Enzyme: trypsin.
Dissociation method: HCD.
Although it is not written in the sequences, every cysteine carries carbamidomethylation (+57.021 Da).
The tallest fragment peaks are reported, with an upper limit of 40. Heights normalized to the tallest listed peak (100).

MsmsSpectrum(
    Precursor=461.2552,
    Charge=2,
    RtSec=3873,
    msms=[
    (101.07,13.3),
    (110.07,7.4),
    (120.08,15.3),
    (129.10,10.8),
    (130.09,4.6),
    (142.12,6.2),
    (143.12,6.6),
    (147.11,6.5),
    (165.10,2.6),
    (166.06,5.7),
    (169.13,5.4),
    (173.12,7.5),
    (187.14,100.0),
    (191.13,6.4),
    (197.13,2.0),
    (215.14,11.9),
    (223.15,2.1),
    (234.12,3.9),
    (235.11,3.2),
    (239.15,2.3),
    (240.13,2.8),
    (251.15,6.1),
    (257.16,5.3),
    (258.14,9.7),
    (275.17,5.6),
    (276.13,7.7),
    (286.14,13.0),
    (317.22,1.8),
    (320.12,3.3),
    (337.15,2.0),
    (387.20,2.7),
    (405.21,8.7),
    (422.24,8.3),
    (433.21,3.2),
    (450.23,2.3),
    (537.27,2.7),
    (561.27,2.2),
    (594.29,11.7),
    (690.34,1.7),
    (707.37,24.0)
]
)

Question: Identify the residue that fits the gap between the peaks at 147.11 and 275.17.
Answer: Gap 128.06: glutamine (Q), residue mass 128.06.

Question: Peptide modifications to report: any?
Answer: No modification to report.

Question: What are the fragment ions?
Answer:
ion	m/z
imm Q	101.07
imm F	120.08
y1-H2O+	129.10
y1-NH3+	130.09
y1+	147.11
a2+	187.14
b2-H2O+	197.13
b2+	215.14
y2-H2O+	257.16
y2-NH3+	258.14
y2+	275.17
internal-FQ	276.13
internal-LGD	286.14
internal-GDF	320.12
y3-NH3+	405.21
y3+	422.24
internal-LGDF	433.21
y4+	537.27
y5+	594.29
y6-NH3+	690.34
y6+	707.37

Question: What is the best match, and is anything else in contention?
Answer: TILGDFQK
Match confidence: 99%
Alternative assignments: none

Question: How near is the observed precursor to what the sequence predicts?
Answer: Calculation gives m/z 461.2556, hence an error of -1.0 ppm.